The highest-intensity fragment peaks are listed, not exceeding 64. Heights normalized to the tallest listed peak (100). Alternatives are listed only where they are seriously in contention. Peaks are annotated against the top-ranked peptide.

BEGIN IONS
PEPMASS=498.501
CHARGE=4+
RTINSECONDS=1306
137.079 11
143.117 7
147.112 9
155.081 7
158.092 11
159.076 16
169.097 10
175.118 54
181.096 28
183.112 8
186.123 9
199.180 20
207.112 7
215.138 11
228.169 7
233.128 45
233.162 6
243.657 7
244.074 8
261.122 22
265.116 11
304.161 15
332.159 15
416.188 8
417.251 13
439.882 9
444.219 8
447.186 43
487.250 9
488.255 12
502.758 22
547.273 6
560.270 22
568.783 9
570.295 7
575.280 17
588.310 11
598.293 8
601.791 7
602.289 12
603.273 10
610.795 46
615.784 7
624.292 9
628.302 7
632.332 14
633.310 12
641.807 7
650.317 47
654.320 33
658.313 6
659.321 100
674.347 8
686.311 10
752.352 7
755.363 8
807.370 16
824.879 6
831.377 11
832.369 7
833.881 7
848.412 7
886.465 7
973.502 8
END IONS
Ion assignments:
y1-NH3 158.092
y1 175.118
internal TL 215.138
b2 228.169
internal PY-CO 233.128
internal PY 261.122
y2 304.161
internal PYA 332.159
y7-NH3^2+ 416.188
y11^3+ 439.882
internal PYAD 447.186
y8^2+ 502.758
y9^2+ 560.270
y10-H2O^2+ 601.791
y10-NH3^2+ 602.289
y10^2+ 610.795
y5 632.332
y11-H2O^2+ 650.317
y11^2+ 659.321
b6 674.347
internal PTDRTD 686.311
y13^2+ 752.352
y14-H2O^2+ 824.879
y7-NH3 831.377
y14^2+ 833.881
y7 848.412
First choice: VKPYADPTDRTDNTLER (confident, 99%)
Modified residues: none
Molecular formula: C84H135N25O31
Monoisotopic mass: 1989.9756 Da
Matched intensity: 58%
Backbone bonds with an ion: 11 of 16
From protein: Mitochondrial import inner membrane translocase subunit TIM50 (PTTT1_LOCUS1416, A0A8J9X0N9)
Protein positions: 128-144
Measured neutral mass: 1989.975 Da
Residues whose order the peaks leave open: V1-K2, A5-D6, T11-D12, N13-L15

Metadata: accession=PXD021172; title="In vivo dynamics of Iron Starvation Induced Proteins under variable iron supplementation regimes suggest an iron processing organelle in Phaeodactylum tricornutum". Source organism: Phaeodactylum tricornutum. The digest was prepared with trypsin. The data come from Q Exactive Plus.